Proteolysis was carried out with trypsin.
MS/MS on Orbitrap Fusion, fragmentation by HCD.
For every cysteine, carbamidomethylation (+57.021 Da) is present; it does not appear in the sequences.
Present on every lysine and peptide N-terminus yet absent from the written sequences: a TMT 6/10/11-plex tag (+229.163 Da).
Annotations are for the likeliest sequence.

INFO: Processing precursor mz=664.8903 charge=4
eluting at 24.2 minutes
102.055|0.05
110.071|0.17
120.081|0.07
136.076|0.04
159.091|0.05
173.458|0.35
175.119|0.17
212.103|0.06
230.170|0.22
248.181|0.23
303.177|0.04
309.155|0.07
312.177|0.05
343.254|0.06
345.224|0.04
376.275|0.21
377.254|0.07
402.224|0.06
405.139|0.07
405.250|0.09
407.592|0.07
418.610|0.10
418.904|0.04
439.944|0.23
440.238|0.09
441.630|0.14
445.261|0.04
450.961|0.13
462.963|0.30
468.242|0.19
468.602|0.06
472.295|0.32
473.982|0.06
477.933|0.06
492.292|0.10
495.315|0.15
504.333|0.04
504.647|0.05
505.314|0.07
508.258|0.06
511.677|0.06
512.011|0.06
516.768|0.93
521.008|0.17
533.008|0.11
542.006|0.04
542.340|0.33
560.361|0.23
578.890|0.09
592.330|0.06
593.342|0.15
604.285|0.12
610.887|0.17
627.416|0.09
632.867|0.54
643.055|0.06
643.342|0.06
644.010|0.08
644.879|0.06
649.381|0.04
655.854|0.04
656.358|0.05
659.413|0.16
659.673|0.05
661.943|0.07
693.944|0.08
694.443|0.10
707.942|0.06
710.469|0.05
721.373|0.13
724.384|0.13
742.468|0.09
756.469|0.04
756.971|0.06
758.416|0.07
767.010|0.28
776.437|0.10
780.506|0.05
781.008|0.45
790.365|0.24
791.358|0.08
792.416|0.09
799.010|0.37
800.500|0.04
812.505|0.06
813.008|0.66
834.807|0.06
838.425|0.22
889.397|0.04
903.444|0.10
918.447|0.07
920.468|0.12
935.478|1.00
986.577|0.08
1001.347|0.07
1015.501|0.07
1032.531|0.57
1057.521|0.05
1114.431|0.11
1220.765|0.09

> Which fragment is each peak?
imm. E (102.055), imm. F (120.081), y1 (175.119), int(PN) (212.103), intact tag (230.170), int(PPN) (309.155), y3 (345.224), int(PPPL) (405.250), b4+++ (407.592), b5+++ (439.944), y8++ (468.242), b6+++ (472.295), y4 (492.292), b7+++ (504.647), y9-NH3++ (508.258), y9++ (516.768), b8+++ (542.340), y5 (593.342), b4++ (610.887), b5++ (659.413), b6++ (707.942), y6 (724.384), b7++ (756.469), b7++ isotope (756.971), b8++ (813.008), y7 (838.425), y8-NH3 (918.447), y8 (935.478), y9-NH3 (1015.501), y9 (1032.531), b4 (1220.765)

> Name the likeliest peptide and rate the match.
M(+15.99)KKEPPPLPPNMTFGIR
Confidence: near certain

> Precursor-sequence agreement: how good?
The calculated m/z equals 664.8876; accordingly, the error equals +4.1 ppm.